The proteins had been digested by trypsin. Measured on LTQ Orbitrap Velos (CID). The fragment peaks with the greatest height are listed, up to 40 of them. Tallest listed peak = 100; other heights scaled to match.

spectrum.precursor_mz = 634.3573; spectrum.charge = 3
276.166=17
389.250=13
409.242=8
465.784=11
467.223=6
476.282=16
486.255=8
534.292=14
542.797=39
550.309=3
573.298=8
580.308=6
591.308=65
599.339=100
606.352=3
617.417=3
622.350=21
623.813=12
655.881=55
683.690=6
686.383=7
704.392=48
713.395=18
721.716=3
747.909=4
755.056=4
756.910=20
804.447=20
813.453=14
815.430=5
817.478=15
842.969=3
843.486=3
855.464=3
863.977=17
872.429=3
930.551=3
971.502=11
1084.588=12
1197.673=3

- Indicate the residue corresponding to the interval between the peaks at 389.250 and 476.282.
  Delta = 87.032; match: serine (S) (residue mass 87.032).

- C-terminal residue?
  Arginine, R.

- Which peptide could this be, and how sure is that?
  LAESQ[Deamidated]KDVVILLDSITR (fairly high)

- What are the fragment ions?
  276.17 [y2], 389.25 [y3], 409.24 [y7++], 465.78 [y8++], 476.28 [y4], 486.26 [b9++], 542.80 [b10++], 573.30 [y5-H2O], 591.31 [y5], 599.34 [b11++], 655.88 [b12++], 686.38 [y6-H2O], 704.39 [y6], 713.40 [b13++], 747.91 [b14-H2O++], 756.91 [b14++], 804.45 [b15-H2O++], 813.45 [b15++], 817.48 [y7], 855.46 [b16-NH3++], 863.98 [b16++], 872.43 [b8], 971.50 [b9], 1084.59 [b10], 1197.67 [b11]

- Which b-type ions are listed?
  b8, b9, b10, b11, b12, b13, b14, b15 and b16.

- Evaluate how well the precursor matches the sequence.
  The m/z calculates to 634.3578, so the error is -0.9 ppm.

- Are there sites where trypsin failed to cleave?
  missed=1; after K6.

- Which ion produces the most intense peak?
  What appears at m/z 599.339 is b11++, namely the first 11 residues (LAESQKDVVIL), charge 2+.